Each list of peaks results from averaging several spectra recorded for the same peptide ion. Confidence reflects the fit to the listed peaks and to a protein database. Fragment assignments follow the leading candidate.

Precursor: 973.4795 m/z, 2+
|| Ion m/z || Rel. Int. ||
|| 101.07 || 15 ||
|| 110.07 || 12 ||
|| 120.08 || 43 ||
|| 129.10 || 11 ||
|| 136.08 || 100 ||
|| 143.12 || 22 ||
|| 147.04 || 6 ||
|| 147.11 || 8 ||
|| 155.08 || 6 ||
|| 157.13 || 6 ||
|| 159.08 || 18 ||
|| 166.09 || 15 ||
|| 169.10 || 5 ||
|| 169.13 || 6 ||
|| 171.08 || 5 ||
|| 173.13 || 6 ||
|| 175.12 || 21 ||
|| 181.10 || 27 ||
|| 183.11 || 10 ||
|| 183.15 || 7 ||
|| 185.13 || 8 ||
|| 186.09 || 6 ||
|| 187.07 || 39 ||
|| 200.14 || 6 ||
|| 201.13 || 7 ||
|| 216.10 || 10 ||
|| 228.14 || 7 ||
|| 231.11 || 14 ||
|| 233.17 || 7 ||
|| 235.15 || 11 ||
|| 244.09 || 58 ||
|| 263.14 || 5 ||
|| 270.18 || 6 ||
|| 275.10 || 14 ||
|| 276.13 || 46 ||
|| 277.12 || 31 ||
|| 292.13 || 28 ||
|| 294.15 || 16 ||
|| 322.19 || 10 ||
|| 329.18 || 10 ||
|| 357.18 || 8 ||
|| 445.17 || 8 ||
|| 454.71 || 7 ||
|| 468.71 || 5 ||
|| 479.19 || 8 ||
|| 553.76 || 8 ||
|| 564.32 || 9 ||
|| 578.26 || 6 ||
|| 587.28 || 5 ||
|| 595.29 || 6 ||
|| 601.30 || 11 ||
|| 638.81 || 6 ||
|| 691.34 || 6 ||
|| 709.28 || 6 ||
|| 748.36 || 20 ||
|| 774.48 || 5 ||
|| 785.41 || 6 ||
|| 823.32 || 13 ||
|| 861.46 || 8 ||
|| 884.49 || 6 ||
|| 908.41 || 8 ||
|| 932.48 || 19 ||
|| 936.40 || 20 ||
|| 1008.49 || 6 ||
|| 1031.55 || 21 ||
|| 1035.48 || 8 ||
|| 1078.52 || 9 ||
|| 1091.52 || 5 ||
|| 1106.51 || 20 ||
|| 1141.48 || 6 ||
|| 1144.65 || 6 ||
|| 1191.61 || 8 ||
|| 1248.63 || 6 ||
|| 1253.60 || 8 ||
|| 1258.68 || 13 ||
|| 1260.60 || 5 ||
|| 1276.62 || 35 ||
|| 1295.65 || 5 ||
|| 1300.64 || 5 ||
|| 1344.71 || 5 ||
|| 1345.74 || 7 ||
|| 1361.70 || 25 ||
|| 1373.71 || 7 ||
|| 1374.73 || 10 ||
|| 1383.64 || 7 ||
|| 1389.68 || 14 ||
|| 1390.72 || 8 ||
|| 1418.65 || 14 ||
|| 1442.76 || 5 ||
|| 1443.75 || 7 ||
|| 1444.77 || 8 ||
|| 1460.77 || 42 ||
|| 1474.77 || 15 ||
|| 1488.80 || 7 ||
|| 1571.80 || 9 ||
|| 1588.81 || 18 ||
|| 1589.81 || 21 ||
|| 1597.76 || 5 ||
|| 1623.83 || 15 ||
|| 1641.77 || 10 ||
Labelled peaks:
479.19,y(3) +YQF-(na)
578.26,y(4) +V
691.34,y(5) +L
748.36,y(6) +G
861.46,y(7) +L
932.48,y(8) +A
1031.55,y(9) +V
1144.65,y(10) +I
1374.73,y(12) +DD
1589.81,y(14) +NT
187.07,b(2) +DA
244.09,b(3) +G
357.18,b(4) +I
1571.80,y(14)-H2O
159.08,a(2)
216.10,a(3)
329.18,a(4)
270.18,int(GLV)
101.07,imm(Q)
120.08,imm(F)
136.08,imm(Y)
Best candidate: DAGINTDDIVALGLVYQF + a sodium ion in place of a proton (+21.982 Da) (site open)
Assignment confidence: 0.99

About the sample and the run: Material from Escherichia coli was analysed. Fragmentation mode: HCD.